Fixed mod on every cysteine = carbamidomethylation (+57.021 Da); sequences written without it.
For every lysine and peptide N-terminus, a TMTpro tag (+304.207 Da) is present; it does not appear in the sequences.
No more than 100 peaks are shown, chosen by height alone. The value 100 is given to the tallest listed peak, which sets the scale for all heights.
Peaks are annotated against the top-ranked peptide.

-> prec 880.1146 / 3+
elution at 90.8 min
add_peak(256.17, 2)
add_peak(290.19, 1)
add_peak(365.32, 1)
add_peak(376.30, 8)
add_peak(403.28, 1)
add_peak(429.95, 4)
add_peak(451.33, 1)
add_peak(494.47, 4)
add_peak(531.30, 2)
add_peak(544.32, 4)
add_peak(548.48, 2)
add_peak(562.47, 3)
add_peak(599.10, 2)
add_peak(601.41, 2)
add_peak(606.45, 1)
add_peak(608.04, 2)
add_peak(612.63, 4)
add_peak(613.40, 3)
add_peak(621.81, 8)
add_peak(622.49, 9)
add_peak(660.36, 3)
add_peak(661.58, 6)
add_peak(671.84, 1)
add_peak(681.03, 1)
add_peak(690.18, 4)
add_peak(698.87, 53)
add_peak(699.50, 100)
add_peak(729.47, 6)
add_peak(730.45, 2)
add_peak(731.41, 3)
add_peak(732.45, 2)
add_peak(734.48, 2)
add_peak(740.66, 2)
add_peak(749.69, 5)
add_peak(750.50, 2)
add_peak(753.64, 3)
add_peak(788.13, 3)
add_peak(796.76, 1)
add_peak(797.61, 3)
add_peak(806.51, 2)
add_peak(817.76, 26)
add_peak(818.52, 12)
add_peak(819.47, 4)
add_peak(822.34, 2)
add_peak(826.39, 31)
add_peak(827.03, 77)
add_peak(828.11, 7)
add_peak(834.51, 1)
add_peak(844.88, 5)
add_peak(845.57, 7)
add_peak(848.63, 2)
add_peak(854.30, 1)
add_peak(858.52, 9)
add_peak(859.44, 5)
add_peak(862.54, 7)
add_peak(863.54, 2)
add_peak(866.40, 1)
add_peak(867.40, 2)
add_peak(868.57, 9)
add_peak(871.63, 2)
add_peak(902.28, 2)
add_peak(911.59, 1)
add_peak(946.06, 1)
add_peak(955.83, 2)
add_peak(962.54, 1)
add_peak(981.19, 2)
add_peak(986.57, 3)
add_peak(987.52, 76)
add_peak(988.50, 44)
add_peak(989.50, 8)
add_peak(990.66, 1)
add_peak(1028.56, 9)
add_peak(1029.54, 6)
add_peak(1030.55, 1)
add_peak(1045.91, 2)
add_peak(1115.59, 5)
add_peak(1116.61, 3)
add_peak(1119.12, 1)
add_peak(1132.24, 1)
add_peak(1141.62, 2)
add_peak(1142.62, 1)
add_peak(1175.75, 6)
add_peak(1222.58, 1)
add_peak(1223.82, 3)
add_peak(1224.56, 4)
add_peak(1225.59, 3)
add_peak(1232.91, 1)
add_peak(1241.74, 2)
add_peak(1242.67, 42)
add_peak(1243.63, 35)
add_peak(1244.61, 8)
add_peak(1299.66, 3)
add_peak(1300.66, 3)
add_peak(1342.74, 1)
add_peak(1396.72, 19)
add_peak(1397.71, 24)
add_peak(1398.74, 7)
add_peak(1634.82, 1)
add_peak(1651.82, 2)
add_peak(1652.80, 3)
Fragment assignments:
y4	531.30
y5	660.36
y6	731.41
y9	1028.56
y10	1115.59
y12	1299.66
y13	1396.72
y13²⁺	698.87
y14²⁺	749.69
y16	1651.82
y16²⁺	826.39
b1	376.30
b3	544.32
b5	729.47
b6	858.52
b7	987.52
b9	1141.62
b10	1242.67
b10²⁺	621.81
b10-H2O	1224.56
b15-H2O²⁺	845.57
b18-H2O²⁺	981.19
b22-H2O²⁺	1223.82
y16-H2O²⁺ or y16-NH3²⁺	817.76
b5 13C	730.45
y6 13C	732.45
b6 13C	859.44
b7 13C	988.50
y9 13C	1029.54
y10 13C	1116.61
b9 13C	1142.62
b10 13C	1243.63
Possible identities:
  APAGQEEPGTPPSSPLSAEQLDR [99%]
Modified residues: only the fixed ones; Molecular formula: C106[13C]7H181N29[15N]2O41; Monoisotopic mass: 2637.3207 Da; Mass error: +0.5 ppm; Share of listed intensity explained: 52%; Cleavages seen: 13 of 22; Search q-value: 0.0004; Measured neutral mass: 2637.322 Da; Stretches of unproven order: P2-A3, G4-Q5, P8-G9, P12-S13, P15-S17, Q20-R23

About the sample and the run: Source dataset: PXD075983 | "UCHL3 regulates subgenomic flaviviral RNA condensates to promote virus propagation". The origin of the sample is Homo sapiens. Protein digestion was performed with trypsin. Instrument: Q Exactive HF, CID. Fragments were measured at unit resolution, so match them within 0.5 m/z.